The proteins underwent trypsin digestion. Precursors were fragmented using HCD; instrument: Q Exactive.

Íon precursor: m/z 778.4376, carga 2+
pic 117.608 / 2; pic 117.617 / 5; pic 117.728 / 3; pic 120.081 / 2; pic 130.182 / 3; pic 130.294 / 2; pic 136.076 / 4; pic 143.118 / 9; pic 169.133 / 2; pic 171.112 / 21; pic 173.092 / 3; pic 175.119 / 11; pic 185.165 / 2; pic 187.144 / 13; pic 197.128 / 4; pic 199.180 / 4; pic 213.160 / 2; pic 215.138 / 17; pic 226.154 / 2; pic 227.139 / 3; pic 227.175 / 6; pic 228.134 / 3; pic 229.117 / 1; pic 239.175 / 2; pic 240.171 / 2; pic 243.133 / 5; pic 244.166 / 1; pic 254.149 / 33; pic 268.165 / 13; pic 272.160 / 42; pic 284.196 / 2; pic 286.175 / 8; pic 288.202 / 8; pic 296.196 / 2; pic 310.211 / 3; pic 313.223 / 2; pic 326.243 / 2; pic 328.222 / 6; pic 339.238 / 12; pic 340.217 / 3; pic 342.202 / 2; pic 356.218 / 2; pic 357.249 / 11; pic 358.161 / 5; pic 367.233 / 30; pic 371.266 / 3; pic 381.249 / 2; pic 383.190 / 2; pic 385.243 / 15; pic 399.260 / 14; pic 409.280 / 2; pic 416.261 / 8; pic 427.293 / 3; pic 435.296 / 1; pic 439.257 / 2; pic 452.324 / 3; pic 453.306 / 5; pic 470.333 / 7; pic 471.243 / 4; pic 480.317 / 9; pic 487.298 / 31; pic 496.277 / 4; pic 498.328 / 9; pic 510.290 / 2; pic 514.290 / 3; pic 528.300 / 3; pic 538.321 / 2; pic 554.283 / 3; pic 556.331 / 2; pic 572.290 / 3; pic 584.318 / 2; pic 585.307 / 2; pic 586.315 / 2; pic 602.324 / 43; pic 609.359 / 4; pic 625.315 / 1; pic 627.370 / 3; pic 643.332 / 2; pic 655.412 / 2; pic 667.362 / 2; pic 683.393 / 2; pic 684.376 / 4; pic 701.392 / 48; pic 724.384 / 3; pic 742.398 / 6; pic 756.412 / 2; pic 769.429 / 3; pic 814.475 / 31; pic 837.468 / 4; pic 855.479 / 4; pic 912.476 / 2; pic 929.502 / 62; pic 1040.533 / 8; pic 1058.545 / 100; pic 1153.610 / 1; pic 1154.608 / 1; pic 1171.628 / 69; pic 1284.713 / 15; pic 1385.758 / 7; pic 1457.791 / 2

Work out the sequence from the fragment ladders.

Taking the precursor at m/z 778.4376 with its charge of 2+, we get a neutral mass of 1554.861 Da.

Here is the y series, read from the C-terminus and starting from water plus a proton (19.018):
y1 175.119: +156.101 = R
y2 288.202: +113.083 = L/I
y3 416.261: +128.059 = Q
y4 487.298: +71.037 = A
y5 602.324: +115.026 = D
y6 701.392: +99.068 = V
y7 814.475: +113.083 = L/I
y8 929.502: +115.027 = D
y9 1058.545: +129.043 = E
y10 1171.628: +113.083 = L/I
y11 1284.713: +113.085 = L/I
y12 1385.758: +101.045 = T
How far from the last y ion to MH+? 170.11 = possibly A + V, or G + L/I (order not shown)

b ladder (N-terminus first), start = proton (1.007):
b2 171.112: +170.105 = possibly A + V, or G + L/I (order not shown)
b3 272.160: +101.048 = T
b4 385.243: +113.083 = L/I
b5 498.328: +113.085 = L/I
b6 627.370: +129.042 = E
b7 742.398: +115.028 = D
b8 855.479: +113.081 = L/I

These singly charged ions give only part of the sequence: [170.105 Da]TLLEDLVDAQLR. I and L are not distinguished.

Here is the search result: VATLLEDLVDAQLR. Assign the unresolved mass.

170.105: VA, 170.106 by calculation
Peptide mass: 1554.862 Da (calculated).

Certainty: very high, 99%
What each peak is:
1058.545,y9+
1171.628,y10+
929.502,y8+
701.392,y6+
602.324,y5+
272.160,b3+
254.149,b3-H2O+
814.475,y7+
487.298,y4+
367.233,b4-H2O+
171.112,b2+
215.138,int. TL
385.243,b4+
1284.713,y11+
399.260,int. ATLL
187.144,int. TL-CO
268.165,int. ATL-H2O
175.119,y1+
357.249,a4+
498.328,b5+
143.118,a2+
480.317,b5-H2O+
1040.533,y9-H2O+
416.261,y3+
286.175,int. ATL
288.202,y2+
1385.758,y12+
470.333,a5+
227.175,int. LL
742.398,b7+
328.222,int. TLL
358.161,int. LED
243.133,int. LE
609.359,b6-H2O+
197.128,int. TL-H2O
471.243,int. LLED
855.479,b8+
199.180,int. LL-CO
837.468,b8-H2O+
173.092,int. AT
724.384,b7-H2O+
310.211,int. TLL-H2O
627.370,b6+
769.429,parent-H2O++
586.315,y10++
213.160,int. LV
912.476,y8-NH3+
356.218,int. LLE
584.318,y5-H2O+
185.165,int. LV-CO
1154.608,y10-NH3+
244.166,a3+
1153.610,y10-H2O+
229.117,int. DL